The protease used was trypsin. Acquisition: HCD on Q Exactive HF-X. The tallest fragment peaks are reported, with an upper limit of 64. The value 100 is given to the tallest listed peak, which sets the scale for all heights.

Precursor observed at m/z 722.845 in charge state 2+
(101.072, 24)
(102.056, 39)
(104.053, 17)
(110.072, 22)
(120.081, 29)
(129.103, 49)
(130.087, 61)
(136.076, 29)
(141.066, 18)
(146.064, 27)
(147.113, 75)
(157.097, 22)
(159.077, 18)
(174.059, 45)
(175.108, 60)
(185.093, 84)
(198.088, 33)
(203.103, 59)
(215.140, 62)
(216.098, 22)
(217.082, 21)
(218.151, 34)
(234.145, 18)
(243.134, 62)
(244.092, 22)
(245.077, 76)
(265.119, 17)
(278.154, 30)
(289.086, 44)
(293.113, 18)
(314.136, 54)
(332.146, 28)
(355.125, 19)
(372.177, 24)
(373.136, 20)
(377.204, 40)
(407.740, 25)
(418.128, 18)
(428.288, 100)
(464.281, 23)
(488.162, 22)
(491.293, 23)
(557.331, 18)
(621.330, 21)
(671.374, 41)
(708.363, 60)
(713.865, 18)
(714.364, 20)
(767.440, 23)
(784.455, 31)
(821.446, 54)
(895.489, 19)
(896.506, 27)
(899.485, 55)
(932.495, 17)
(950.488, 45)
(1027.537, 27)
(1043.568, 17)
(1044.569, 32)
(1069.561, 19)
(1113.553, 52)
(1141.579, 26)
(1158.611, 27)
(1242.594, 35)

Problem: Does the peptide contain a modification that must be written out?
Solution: Yes, namely deamidation on Q5.

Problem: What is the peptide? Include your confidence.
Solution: TTEYQ[+0.9840]LSTLEMK
Certainty: 99%

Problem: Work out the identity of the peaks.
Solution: immonium E (102.056); immonium M (104.053); y1-H2O (129.103); y1-NH3 (130.087); immonium Y (136.076); y1 (147.113); a2 (175.108); b2-H2O (185.093); b2 (203.103); y2 (278.154); b3-H2O (314.136); b3 (332.146); y5 (621.330); y6 (708.363); y7 (821.446); y8 (950.488); y9 (1113.553); y10 (1242.594)